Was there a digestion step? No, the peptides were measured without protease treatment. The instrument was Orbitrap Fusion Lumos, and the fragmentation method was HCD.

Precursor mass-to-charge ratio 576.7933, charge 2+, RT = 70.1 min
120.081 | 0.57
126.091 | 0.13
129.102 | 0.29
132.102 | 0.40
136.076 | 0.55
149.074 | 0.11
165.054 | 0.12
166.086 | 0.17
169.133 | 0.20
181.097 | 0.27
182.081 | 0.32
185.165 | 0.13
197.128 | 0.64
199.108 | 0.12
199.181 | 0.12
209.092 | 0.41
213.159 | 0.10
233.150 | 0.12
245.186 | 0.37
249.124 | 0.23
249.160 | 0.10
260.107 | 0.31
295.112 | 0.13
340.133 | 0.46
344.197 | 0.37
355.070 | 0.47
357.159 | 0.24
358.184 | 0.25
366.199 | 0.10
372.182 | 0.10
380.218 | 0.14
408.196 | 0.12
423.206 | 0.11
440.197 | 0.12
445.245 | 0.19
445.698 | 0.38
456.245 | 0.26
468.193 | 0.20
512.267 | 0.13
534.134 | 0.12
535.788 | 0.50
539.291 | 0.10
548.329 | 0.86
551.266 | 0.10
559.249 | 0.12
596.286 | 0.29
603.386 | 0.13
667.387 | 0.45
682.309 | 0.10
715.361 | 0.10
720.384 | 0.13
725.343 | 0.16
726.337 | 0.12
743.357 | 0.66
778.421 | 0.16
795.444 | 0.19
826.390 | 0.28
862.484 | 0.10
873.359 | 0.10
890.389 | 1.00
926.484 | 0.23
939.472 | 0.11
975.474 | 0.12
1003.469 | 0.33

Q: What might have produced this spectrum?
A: EPMQKFM[Oxidation]LI
Estimated probability: 99%

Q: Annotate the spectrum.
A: 132.102 = y1; 245.186 = y2; 539.291 = y4; 667.387 = y5; 795.444 = y6; 926.484 = y7; 512.267 = y8^2; 603.386 = y5-CH4SO; 778.421 = y6-NH3; 862.484 = y7-CH4SO; 209.092 = b2-H2O; 340.133 = b3-H2O; 468.193 = b4-H2O; 596.286 = b5-H2O; 743.357 = b6-H2O; 372.182 = b6-H2O^2; 890.389 = b7-H2O; 445.698 = b7-H2O^2; 1003.469 = b8-H2O; 199.108 = a2; 260.107 = int(MQ); 295.112 = int(FM[Oxidation]); 357.159 = int(PMQ); 408.196 = int(FM[Oxidation]L); 423.206 = int(KFM[Oxidation]); 551.266 = int(QKFM[Oxidation]); 120.081 = imm F

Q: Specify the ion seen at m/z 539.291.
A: Assignment for m/z 539.291: y4, i.e. the last 4 residues (FMLI), charge 1+.

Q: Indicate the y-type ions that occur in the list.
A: y1, y2, y4, y5, y6, y7 and y8.

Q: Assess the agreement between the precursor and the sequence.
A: The mass error is +0.1 ppm, as the calculated m/z is 576.7932.